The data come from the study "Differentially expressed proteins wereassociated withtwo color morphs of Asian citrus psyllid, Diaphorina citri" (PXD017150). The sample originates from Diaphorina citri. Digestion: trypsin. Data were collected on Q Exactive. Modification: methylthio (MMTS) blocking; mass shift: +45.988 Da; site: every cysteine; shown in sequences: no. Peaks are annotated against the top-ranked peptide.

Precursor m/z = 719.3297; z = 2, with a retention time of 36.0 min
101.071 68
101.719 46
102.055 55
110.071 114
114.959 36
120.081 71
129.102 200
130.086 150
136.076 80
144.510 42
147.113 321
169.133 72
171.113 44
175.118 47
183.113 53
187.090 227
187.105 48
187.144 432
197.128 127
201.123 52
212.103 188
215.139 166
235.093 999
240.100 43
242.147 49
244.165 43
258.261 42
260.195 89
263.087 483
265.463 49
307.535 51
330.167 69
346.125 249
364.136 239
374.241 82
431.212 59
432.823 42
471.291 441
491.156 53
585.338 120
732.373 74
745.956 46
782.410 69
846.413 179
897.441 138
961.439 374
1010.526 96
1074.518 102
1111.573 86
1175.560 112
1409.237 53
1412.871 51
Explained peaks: y1 +K = 147.113, y2 +I = 260.195, y3 +N = 374.241, y4 +P = 471.291, y5 +N = 585.338, y6 +M[Oxidation] = 732.373, y7 +N = 846.413, y8 +D = 961.439, y9 +L = 1074.518, y10 +T = 1175.560, b2 +CL = 263.087, b3 +T = 364.136, y1-H2O = 129.102, y1-NH3 = 130.086, y7-CH4SO = 782.410, y8-CH4SO = 897.441, y9-CH4SO = 1010.526, y10-CH4SO = 1111.573, b3-H2O = 346.125, a2 = 235.093, int LT-CO = 187.144, int LT-H2O = 197.128, int NP = 212.103, int LT = 215.139, int TLD = 330.167, int DNM[Oxidation]N = 491.156
Peptide candidates:
1) CLTLDNM[Oxidation]NPNIK, 99%
Chemical formula: C58H100N16O20S3
Monoisotopic mass: 1436.6462 Da
Mass error: -0.9 ppm
Matched intensity: 78%
Precursor neutral mass: 1436.645 Da